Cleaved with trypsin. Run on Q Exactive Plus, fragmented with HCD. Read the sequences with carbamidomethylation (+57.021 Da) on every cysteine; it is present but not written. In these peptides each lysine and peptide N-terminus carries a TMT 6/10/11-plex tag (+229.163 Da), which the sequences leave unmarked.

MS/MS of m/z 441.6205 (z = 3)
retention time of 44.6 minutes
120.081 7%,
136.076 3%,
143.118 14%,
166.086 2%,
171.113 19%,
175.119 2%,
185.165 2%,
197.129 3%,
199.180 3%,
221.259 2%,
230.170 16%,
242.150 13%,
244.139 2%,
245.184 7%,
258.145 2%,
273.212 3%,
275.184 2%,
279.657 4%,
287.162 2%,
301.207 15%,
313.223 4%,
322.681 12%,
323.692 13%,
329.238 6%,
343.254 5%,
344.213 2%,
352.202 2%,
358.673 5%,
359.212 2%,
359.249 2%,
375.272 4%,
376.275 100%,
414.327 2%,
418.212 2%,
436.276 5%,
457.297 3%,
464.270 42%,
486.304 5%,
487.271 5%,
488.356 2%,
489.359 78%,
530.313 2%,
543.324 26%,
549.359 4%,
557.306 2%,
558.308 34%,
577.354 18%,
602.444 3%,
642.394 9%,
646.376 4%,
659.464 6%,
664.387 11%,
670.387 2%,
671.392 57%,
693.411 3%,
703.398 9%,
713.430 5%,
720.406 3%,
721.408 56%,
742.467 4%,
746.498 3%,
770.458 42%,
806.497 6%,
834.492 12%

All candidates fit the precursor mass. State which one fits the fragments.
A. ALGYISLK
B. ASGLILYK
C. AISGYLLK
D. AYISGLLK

D, i.e. AYISGLLK. Ion matches (b and y): 5 for A, 2 for B, 7 for C and 12 for D.

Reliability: almost certain
Peak identities:
376.28  y1+
489.36  y2+
721.41  b5+
464.27  b2+
171.11  internal GL
577.35  b3+
230.17  whole tag
301.21  b1+
143.12  internal GL-CO
834.49  b6+
664.39  b4+
703.40  b5-H2O+
245.18  y2++
659.46  y4+
806.50  a6+
436.28  a2+
646.38  b4-H2O+
549.36  a3+
136.08  imm. Y
602.44  y3+
746.50  y5+
273.21  a1+
693.41  a5+
258.15  internal ISG
359.25  y1-NH3+